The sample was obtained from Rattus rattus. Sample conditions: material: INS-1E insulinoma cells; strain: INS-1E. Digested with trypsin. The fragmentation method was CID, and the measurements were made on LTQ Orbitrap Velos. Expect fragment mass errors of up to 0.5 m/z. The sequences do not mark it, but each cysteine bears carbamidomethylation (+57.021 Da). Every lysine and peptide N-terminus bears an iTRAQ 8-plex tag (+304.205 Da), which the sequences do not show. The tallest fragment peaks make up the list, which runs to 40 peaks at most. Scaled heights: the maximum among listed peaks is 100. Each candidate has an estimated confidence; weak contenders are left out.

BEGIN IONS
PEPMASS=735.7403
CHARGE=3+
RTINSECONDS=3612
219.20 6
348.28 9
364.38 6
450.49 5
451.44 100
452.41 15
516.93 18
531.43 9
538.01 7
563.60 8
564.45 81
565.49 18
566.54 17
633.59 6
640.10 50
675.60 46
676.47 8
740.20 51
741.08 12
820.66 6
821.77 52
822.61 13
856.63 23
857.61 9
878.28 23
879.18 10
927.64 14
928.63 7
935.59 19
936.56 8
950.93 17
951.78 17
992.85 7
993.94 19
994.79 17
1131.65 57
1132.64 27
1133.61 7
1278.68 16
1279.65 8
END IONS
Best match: LLCEDPVFAEYIK - 99%
Modified residues: only the fixed ones
Elemental formula: C88[13C]14H161N21[15N]2O28S
Calculated mass: 2204.2013 Da
Error: -1.0 ppm
Cleavages seen: 10 of 12
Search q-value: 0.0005
Neutral mass: 2204.199 Da
Order not shown by the fragments: L1-L2, C3-E4
Fragment assignments:
mz,ion
451.44,y1
564.45,y2
364.38,y3²⁺
856.63,y4
927.64,y5
538.01,y6²⁺
531.43,b2
820.66,b4
935.59,b5
516.93,b6²⁺
1131.65,b7
1278.68,b8
640.10,b8²⁺
675.60,b9²⁺
740.20,b10²⁺
821.77,b11²⁺
878.28,b12²⁺
452.41,y1 iso1
565.49,y2 iso1
857.61,y4 iso1
928.63,y5 iso1
936.56,b5 iso1
1132.64,b7 iso1
1279.65,b8 iso1